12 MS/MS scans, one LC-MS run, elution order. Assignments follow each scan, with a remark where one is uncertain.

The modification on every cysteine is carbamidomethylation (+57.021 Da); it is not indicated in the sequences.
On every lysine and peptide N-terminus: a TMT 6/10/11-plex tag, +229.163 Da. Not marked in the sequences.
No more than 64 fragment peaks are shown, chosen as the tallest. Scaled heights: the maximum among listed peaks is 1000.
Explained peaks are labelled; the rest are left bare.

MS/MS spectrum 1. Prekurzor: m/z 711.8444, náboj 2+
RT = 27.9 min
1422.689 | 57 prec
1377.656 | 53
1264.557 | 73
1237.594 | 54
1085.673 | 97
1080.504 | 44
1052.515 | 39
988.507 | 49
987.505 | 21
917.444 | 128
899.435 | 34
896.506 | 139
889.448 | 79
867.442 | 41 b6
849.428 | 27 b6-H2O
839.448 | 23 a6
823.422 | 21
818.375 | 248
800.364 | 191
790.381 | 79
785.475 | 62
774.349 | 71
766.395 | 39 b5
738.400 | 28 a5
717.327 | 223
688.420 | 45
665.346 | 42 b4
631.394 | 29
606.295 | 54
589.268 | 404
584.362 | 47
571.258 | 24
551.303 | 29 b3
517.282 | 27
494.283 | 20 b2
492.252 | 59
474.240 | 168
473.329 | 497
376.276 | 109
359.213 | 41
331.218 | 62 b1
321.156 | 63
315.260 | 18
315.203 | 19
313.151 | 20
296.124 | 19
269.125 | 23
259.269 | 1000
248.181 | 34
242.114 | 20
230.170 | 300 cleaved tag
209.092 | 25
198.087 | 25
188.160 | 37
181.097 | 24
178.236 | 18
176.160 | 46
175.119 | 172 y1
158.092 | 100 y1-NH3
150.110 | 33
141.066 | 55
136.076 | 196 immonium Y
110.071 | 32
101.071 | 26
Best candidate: TYGNTTYW[Dioxidation]R
Confidence: tentative, 40%
Not ruled out: other (tentative, 60%)

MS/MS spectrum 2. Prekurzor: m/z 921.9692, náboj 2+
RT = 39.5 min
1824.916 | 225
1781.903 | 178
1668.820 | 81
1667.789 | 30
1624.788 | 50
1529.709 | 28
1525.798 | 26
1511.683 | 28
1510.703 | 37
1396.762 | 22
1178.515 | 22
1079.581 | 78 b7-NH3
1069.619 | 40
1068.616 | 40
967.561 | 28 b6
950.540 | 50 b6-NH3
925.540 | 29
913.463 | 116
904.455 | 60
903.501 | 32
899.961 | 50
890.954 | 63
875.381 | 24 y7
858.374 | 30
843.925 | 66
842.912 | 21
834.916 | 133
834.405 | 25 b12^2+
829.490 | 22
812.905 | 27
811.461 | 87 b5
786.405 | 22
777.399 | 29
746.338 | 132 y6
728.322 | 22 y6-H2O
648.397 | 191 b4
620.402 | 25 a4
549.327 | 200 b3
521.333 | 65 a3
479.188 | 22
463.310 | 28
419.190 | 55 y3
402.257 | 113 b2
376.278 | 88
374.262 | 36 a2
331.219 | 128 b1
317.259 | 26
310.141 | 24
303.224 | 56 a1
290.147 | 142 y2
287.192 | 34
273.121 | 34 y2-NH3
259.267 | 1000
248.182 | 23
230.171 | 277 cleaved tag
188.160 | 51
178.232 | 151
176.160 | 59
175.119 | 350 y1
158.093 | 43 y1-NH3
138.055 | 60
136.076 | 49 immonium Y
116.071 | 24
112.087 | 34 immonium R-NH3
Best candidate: TAFVYREPTEEDR at M+1
Confidence: confident, 99%
Not ruled out: none
Monoisotopic mass: 1840.9158 Da
Protein match: Flavohemoprotein (hmp, P49852)

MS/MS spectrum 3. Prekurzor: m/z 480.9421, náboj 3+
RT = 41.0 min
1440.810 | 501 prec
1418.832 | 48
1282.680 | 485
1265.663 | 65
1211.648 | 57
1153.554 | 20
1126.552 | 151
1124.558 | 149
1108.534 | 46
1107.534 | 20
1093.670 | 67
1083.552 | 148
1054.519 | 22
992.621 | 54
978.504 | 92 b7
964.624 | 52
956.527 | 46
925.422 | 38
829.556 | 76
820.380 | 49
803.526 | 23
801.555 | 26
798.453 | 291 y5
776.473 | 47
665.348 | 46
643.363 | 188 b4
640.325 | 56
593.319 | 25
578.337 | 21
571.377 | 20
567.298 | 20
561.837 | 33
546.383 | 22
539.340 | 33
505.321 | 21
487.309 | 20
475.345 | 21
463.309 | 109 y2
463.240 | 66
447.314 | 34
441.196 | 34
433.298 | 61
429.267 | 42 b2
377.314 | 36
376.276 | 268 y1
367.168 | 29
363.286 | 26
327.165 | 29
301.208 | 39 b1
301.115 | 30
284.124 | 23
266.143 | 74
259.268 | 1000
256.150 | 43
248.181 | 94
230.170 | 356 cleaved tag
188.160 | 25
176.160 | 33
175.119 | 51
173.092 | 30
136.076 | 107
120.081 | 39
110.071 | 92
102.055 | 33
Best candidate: AQVDVVDSK with a sodium ion in place of a proton (+21.982 Da) (unlocalised)
Confidence: fairly confident, 90%
Not ruled out: none
Protein match: Putative adenine deaminase YerA (yerA, O34909)

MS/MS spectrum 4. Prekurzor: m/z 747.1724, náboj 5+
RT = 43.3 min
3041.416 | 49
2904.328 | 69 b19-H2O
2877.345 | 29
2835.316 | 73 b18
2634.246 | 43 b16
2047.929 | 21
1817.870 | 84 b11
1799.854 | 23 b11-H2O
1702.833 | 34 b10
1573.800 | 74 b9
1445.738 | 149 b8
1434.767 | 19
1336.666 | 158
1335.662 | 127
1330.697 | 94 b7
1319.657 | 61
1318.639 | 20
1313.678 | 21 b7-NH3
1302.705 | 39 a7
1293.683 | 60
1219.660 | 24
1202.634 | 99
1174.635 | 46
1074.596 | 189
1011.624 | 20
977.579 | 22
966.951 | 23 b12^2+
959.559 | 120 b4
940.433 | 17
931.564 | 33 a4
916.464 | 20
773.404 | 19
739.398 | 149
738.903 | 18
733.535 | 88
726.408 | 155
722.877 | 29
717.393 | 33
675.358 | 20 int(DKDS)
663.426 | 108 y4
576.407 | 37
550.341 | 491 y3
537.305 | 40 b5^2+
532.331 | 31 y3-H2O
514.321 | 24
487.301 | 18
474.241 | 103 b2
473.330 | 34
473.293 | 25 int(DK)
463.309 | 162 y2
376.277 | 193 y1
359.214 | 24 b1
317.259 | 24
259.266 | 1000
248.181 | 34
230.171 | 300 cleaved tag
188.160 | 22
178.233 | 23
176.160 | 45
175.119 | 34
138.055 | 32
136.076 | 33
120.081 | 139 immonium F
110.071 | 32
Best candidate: EDQKNEQN[Deamidated]QEDN[Deamidated]NDKDSNSFISSK
Confidence: tentative, 40%
Not ruled out: EDQKNEQNQ[Deamidated]EDN[Deamidated]NDKDSNSFISSK (doubtful, 30%); EDQKNEQN[Deamidated]QEDNN[Deamidated]DKDSNSFISSK (doubtful, 10%); EDQKNEQNQ[Deamidated]EDNN[Deamidated]DKDSNSFISSK (doubtful, 5%); other (doubtful, 15%)
The peaks do not settle the modification site.
Protein match: Spore coat protein B (cotB, P07789)

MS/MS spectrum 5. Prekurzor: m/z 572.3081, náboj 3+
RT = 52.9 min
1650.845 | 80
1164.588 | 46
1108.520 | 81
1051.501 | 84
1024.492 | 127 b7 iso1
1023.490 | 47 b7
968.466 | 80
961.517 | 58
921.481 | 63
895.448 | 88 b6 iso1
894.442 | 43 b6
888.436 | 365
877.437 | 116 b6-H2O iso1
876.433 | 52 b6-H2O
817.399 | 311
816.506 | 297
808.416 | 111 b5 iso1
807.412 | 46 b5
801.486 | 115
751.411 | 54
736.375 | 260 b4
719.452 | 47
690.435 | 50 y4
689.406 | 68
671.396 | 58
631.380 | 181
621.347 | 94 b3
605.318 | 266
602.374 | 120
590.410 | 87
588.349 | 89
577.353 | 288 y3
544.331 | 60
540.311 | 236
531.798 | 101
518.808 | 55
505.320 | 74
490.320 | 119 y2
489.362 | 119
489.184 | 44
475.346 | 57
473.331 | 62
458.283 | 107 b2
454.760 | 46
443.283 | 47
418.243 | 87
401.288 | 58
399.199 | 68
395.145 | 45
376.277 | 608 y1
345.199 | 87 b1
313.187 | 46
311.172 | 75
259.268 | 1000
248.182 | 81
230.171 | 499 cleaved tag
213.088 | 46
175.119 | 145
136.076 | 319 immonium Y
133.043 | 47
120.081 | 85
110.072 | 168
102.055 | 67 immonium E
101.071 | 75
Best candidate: DLYDASEISNK at M+2
Confidence: confident, 99%
Not ruled out: none
Monoisotopic mass: 1711.9034 Da
Protein match: Dihydrofolate synthase/folylpolyglutamate synthase (folC, Q05865)

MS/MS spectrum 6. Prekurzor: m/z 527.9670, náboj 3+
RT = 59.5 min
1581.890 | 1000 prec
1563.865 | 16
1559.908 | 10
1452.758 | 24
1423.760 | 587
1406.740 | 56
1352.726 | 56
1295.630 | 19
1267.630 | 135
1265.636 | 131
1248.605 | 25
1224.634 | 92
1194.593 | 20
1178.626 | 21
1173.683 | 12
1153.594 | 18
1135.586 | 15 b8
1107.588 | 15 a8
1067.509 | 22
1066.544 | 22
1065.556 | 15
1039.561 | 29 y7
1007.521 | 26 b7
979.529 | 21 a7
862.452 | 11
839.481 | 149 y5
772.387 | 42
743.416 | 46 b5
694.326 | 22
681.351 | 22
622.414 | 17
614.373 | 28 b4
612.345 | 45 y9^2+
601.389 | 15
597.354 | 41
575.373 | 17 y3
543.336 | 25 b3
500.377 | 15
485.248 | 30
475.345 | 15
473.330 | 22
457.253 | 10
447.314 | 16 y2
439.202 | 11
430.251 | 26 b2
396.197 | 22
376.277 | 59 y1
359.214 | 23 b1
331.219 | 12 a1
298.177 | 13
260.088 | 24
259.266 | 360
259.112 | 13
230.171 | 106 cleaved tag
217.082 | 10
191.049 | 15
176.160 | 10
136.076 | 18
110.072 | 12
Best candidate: EAIAELEQAK + a sodium ion in place of a proton (+21.982 Da) (site open)
Confidence: tentative, 40%
Not ruled out: other (tentative, 60%)

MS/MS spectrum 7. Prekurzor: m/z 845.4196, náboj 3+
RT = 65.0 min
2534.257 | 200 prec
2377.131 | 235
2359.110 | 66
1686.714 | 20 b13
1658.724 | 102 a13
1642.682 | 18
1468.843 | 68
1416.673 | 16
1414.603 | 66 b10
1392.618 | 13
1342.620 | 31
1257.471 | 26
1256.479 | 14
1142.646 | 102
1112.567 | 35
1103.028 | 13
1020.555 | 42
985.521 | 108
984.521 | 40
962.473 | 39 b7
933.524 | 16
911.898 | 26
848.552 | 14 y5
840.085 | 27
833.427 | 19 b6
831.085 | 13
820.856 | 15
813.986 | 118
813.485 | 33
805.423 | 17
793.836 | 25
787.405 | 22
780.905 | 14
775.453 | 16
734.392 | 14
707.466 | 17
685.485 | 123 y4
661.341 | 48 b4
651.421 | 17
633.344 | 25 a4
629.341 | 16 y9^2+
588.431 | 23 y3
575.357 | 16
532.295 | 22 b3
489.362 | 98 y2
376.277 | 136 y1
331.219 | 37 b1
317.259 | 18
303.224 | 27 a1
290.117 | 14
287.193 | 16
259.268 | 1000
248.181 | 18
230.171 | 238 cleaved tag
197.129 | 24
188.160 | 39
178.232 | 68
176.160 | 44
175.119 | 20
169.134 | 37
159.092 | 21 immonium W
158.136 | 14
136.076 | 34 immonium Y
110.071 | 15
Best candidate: TSNETAEWEDGNTYPVIK and a sodium ion in place of a proton (+21.982 Da), position not fixed by the fragments
Confidence: fairly confident, 90%
Not ruled out: none
Protein match: Large ribosomal subunit protein bL31B (rpmE2, O34967)

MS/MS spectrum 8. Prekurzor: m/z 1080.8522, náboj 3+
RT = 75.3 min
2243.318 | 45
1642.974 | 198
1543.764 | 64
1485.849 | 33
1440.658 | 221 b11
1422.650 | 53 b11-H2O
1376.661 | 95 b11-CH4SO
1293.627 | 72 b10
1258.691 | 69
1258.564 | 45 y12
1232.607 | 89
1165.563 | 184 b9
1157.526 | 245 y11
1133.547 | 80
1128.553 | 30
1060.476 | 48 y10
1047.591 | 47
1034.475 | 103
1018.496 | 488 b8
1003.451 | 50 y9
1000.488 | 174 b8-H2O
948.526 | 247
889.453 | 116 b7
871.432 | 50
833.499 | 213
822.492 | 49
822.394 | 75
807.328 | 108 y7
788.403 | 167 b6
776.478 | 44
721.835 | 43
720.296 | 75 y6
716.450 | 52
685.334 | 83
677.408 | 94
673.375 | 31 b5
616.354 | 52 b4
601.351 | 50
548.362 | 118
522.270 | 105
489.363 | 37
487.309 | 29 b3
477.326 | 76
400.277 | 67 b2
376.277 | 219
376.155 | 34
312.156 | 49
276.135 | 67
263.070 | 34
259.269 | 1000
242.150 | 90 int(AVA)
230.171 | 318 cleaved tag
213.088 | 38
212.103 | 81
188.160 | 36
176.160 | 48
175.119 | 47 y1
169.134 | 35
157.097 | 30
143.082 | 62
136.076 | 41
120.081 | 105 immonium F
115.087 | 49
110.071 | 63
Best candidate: AVSEGDTEFQM[Oxidation]LAVAADTPGPVSPCGACR at M+2
Confidence: fairly confident, 90%
Not ruled out: none
Monoisotopic mass: 3237.4943 Da

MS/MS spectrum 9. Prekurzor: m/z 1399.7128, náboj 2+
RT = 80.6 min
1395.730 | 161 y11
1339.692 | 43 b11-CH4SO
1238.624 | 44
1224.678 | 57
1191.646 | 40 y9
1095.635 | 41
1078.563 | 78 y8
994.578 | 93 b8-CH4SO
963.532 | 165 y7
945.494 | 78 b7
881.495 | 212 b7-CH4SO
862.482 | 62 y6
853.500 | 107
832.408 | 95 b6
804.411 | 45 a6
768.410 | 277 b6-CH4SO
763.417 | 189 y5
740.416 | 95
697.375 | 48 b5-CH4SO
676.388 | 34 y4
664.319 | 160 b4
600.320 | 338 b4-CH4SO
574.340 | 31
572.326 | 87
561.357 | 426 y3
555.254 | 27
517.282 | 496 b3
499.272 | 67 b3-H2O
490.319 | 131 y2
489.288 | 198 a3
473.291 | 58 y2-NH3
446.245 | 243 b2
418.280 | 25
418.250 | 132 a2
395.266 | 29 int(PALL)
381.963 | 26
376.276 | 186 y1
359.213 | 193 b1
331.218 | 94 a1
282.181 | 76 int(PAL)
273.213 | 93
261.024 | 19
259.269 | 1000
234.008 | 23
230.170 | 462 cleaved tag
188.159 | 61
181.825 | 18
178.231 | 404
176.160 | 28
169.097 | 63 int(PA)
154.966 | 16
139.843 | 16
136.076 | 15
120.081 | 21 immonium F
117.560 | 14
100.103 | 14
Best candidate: ESAM[Oxidation]PALLTEN[Deamidated]GFIDTVSDANK
Confidence: fairly confident, 90%
Not ruled out: none
Monoisotopic mass: 2797.4097 Da
Protein match: Sporulation-specific N-acetylmuramoyl-L-alanine amidase (cwlC, Q06320)

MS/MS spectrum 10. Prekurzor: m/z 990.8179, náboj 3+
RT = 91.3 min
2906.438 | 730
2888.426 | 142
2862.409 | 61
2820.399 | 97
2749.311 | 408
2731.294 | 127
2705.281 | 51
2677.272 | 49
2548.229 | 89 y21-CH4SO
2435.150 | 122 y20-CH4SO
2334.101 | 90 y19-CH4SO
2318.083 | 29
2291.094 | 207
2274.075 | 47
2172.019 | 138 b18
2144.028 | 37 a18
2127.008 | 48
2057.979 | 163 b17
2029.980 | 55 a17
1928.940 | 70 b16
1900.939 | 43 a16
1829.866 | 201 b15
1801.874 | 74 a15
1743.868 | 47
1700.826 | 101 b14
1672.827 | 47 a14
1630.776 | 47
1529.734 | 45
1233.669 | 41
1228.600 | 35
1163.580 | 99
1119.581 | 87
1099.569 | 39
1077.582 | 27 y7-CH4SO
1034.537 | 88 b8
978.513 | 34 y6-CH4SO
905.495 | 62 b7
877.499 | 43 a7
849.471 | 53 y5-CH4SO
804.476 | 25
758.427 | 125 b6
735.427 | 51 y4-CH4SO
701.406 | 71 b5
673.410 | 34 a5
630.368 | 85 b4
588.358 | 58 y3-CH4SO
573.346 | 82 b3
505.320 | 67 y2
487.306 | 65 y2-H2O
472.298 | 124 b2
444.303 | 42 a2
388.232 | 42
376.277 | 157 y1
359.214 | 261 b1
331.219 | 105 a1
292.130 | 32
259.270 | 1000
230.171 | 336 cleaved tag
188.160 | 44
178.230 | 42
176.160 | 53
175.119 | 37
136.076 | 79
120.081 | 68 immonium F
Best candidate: ELTGAGFEELTTAEEVENFM[Oxidation]EK, carrying a sodium ion in place of a proton (+21.982 Da) at an undetermined site
Confidence: fairly confident, 90%
Not ruled out: none
Protein match: Bacilliredoxin BrxA (brxA, P54170)

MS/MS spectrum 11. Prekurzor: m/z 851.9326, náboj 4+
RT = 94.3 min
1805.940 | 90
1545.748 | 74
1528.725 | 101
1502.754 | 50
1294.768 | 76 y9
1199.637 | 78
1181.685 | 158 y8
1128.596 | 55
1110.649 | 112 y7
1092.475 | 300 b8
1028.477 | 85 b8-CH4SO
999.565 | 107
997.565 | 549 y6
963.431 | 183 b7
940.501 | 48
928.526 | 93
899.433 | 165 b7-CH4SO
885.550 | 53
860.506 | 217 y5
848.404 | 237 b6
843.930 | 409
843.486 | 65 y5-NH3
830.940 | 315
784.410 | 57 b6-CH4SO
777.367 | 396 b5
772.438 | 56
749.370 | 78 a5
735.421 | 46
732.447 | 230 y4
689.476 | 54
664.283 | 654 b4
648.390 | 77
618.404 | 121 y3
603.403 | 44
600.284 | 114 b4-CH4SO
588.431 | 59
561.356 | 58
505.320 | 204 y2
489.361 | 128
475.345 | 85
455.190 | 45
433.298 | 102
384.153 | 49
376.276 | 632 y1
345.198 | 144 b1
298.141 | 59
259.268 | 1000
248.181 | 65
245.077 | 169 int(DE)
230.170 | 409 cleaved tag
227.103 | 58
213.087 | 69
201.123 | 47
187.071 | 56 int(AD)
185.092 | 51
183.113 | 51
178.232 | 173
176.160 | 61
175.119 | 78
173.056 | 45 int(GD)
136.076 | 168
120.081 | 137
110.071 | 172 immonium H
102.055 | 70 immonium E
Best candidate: N[Deamidated]GM[Oxidation]DLADEVGDETTGDMLLAIHQNIEK
Confidence: fairly confident, 90%
Not ruled out: none
Monoisotopic mass: 3403.6529 Da
Protein match: General stress protein 20U (dps, P80879)

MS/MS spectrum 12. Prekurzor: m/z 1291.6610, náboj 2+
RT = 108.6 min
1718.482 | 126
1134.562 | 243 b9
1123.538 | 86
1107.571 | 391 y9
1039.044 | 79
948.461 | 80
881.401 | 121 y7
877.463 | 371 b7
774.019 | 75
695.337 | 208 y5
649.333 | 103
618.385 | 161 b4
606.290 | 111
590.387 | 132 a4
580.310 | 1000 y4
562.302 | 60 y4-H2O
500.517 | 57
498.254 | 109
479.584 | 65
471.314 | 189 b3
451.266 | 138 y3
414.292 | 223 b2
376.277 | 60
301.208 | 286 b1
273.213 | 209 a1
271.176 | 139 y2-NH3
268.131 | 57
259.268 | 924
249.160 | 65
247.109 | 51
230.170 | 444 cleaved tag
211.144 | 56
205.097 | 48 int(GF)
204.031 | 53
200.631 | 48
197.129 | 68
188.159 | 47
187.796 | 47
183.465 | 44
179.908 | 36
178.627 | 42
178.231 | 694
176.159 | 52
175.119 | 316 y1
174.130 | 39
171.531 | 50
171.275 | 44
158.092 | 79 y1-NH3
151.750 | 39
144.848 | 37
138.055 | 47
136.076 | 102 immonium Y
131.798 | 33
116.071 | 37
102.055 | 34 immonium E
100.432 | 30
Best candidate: ALGFGSDQEILDLIGEN[Deamidated]EYLR
Confidence: confident, 99%
Not ruled out: none
Monoisotopic mass: 2581.3115 Da
Protein match: DNA-directed RNA polymerase subunit beta (rpoB, P37870)

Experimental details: Organism: Bacillus subtilis PY79. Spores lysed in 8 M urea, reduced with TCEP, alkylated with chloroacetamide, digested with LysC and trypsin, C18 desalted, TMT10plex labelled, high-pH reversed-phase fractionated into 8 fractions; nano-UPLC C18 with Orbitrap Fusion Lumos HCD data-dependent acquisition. Conditions of this sample: strain: PY79; material: mature spores; extract: high pH reversed-phase peptide fraction; fraction: 2. Digest: trypsin.